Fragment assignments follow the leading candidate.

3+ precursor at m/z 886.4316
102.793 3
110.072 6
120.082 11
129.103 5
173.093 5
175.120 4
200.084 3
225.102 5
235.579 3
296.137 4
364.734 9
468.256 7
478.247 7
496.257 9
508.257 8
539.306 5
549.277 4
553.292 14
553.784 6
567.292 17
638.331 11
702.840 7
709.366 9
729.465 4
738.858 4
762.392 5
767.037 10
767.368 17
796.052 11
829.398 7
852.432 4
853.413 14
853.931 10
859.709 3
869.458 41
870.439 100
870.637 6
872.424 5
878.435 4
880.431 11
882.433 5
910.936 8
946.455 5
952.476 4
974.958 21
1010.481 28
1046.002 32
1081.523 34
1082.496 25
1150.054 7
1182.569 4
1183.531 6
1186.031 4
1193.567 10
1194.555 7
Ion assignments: 175.120: y1 +R; 364.734: y7++; 553.292: y10++ +MMD; 702.840: y13++ +PSD; 853.413: y16++ +MVA; 910.936: y17++ +D; 946.455: y18++ +A; 974.958: y19++ +G; 1010.481: y20++ +A; 1046.002: y21++ +A; 1081.523: y22++ +A; 1150.054: y23++ +H; 1193.567: y24++ +S; 796.052: y24+++; 173.093: b2 +TA; 496.257: b5 +VSH; 567.292: b6 +A; 638.331: b7 +A; 709.366: b8 +A; 1182.569: b13; 478.247: b5-H2O; 549.277: b6-H2O; 880.431: p-H2O+++; 225.102: int. SH; 296.137: int. SHA; 110.072: imm H
Sequence: TAVSHAAAGADMVAPSDMMDGRVGAIR
Assignment confidence: 0.99
Lower-ranked matches: none in contention
Modified residues: none; Molecular formula: C108H181N35O37S3; Error: +7.9 ppm; Matched intensity: 48%; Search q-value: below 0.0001; From protein: Delta-aminolevulinic acid dehydratase (DEACI_2420, A0A8S0WGB8); Taxon: Acididesulfobacillus acetoxydans; Order not fixed by the main ion series: T1-A2, M12-V13, P15-D17, M18-D20, G21-I26

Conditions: The sample material stems from Acididesulfobacillus acetoxydans. The sample: strain: DSM 29876; material: cells; medium: anoxic basal medium with glycerol and yeast extract; time: mid-exponential phase; treatment: nitrate as electron acceptor (20 mM nitrate). For digestion, trypsin was used. Data were collected with HCD fragmentation on Orbitrap Exploris 480.